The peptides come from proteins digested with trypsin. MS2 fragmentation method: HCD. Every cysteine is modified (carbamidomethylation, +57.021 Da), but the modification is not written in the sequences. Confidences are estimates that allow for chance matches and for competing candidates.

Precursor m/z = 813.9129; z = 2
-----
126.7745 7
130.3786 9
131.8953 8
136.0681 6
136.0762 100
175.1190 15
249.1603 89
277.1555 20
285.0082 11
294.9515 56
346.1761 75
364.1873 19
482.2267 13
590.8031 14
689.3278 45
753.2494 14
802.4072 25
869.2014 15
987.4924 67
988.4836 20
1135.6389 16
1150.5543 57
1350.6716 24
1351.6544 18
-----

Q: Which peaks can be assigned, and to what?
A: 136.08 is immonium Y; 175.12 is y1; 249.16 is a2; 277.16 is b2; 346.18 is b3-H2O; 364.19 is b3; 689.33 is y5; 802.41 is y6; 987.49 is y8; 1150.55 is y9; 1350.67 is y11

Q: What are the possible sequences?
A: YLSLYNALTYYSR 99%

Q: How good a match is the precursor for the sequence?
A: We calculate m/z 813.9118, so the error is +1.4 ppm.